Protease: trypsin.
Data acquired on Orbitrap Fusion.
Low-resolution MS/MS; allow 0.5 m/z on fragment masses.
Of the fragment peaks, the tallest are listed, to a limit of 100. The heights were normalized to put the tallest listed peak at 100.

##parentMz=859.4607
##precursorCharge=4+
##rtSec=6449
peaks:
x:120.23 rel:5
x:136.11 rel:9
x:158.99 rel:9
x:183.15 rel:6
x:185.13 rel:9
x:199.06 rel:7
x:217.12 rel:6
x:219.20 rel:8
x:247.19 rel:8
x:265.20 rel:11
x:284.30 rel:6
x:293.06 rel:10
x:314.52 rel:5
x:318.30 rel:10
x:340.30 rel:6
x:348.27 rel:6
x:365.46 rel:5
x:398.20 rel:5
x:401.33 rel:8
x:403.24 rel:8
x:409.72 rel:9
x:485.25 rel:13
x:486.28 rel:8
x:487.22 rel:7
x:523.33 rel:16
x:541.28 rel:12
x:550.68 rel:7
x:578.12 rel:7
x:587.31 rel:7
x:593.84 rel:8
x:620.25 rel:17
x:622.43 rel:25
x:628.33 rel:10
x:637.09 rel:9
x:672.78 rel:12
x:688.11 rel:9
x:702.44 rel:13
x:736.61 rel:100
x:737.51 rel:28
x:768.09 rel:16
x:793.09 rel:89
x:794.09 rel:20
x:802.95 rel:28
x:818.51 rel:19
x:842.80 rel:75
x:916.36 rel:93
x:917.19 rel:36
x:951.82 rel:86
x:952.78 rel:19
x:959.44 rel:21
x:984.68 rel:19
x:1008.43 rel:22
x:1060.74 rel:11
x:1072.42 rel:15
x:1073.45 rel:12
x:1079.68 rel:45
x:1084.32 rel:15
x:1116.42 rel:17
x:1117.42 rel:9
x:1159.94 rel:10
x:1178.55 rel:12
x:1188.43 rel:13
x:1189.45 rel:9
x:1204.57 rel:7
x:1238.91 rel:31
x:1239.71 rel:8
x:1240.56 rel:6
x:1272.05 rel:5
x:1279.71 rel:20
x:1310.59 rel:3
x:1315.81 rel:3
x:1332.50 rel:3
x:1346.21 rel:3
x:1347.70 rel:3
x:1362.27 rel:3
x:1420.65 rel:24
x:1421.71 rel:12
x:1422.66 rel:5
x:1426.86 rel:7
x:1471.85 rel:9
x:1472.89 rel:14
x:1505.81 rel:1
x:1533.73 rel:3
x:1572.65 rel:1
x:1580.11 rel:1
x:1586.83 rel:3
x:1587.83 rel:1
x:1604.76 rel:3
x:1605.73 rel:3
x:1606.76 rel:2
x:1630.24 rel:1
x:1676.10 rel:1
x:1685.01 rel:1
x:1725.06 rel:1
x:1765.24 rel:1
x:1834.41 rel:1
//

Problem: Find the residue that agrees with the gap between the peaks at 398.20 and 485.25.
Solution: The residue mass of serine (S) is 87.03, which matches the gap of 87.05.

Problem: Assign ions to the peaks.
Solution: [(818.51, "y7"), (409.72, "y7^2"), (688.11, "y12^2"), (1471.85, "y13"), (736.61, "y13^2"), (842.80, "y15^2"), (916.36, "y16^2"), (951.82, "y17^2"), (1008.43, "y18^2"), (672.78, "y18^3"), (1072.42, "y19^2"), (1116.42, "y20^2"), (1159.94, "y21^2"), (1188.43, "y22^2"), (1238.91, "y23^2"), (398.20, "b4"), (485.25, "b5"), (959.44, "b9"), (1060.74, "b10"), (1204.57, "b12"), (1420.65, "b14"), (1533.73, "b15"), (1604.76, "b16"), (802.95, "b16^2"), (1586.83, "b16-18"), (1079.68, "b21-18^2"), (1279.71, "y24-17^2 or y24-18^2"), (120.23, "imm. F"), (136.11, "imm. Y"), (158.99, "imm. W"), (1421.71, "b14 iso1"), (1587.83, "b16-18 iso1"), (1605.73, "b16 iso1")]

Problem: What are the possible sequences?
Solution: WGPGSPMFVTGSSELAFVIPDLSKLPAYAIRK, very high, 98%

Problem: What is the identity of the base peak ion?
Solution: That's y13^2 at m/z 736.61, in other words the last 13 residues (PDLSKLPAYAIRK), charge 2+.

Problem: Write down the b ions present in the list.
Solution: b4, b5, b9, b10, b12, b14, b15 and b16.

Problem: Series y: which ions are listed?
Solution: y7, y12, y13, y15, y16, y17, y18, y19, y20, y21, y22 and y23.

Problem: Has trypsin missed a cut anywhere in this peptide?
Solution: 2 altogether: after K24 and R31.